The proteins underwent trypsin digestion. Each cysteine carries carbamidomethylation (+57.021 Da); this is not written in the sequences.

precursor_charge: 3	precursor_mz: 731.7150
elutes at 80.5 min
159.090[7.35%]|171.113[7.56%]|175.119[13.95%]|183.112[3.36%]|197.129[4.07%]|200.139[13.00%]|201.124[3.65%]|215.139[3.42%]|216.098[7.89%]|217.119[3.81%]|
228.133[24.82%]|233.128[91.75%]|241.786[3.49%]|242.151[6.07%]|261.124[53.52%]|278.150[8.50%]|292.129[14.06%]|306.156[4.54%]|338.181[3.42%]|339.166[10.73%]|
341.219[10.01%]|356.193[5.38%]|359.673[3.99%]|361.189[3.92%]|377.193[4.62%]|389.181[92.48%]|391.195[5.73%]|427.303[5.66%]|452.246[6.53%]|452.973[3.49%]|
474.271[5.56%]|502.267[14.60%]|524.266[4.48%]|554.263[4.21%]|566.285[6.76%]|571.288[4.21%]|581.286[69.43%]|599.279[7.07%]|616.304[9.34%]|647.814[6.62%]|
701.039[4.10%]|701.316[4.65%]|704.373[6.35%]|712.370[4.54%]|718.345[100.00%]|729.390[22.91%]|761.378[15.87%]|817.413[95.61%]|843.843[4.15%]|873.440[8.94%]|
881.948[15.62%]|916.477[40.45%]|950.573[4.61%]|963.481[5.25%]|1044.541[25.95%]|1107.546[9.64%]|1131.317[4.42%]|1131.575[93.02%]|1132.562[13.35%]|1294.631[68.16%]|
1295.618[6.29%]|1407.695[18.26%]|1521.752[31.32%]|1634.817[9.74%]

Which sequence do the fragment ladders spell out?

A neutral mass of 2192.123 Da follows from the precursor at m/z 731.7150 with charge 3+.

Starting from water plus a proton (19.018), the y series reads from the C-terminus:
y1 175.119: +156.101 = R
y2 306.156: +131.037 = M
y3 377.193: +71.037 = A
y4 524.266: +147.073 = F
y5 581.286: +57.020 = G
y6 718.345: +137.059 = H
y7 817.413: +99.068 = V
y8 916.477: +99.064 = V
y9 1044.541: +128.064 = Q
y10 1131.575: +87.034 = S
y11 1294.631: +163.056 = Y
y13 1521.752: +227.121 = possibly A + R, or L/I + N, or Q + V
y14 1634.817: +113.065 = L/I
Delta (MH+ - last y): 558.31 = a stretch of undetermined residues

The steps fix <gap 558.31>L<gap 227.121>YSQVVHGFAMR, where a mass stands for residues that they leave open. Any L could be I.

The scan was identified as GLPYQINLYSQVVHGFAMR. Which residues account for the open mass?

Gap 558.31 -> GLPYQ (558.280)
Gap 227.121 -> NL (227.127)
The whole peptide comes to 2192.120 Da, against 2192.123 measured.

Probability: 99%
What each peak is: 171.113 [b2] | 175.119 [y1] | 200.139 [int. IN-CO] | 216.098 [int. SQ] | 228.133 [int. IN] | 233.128 [int. PY-CO] | 242.151 [int. QI] | 261.124 [int. PY] | 292.129 [int. YQ] | 306.156 [y2] | 341.219 [int. INL] | 356.193 [int. QIN] | 359.673 [y6^2] | 377.193 [y3] | 389.181 [int. PYQ] | 391.195 [int. NLY] | 502.267 [int. LPYQ] | 524.266 [y4] | 566.285 [y10^2] | 581.286 [y5] | 616.304 [int. PYQIN] | 647.814 [y11^2] | 701.316 [y6-NH3] | 704.373 [y12^2] | 718.345 [y6] | 729.390 [int. PYQINL] | 761.378 [y13^2] | 817.413 [y7] | 873.440 [y15-NH3^2] | 881.948 [y15^2] | 916.477 [y8] | 963.481 [y16^2] | 1044.541 [y9] | 1131.575 [y10] | 1132.562 [b10-NH3] | 1294.631 [y11] | 1407.695 [y12] | 1521.752 [y13] | 1634.817 [y14]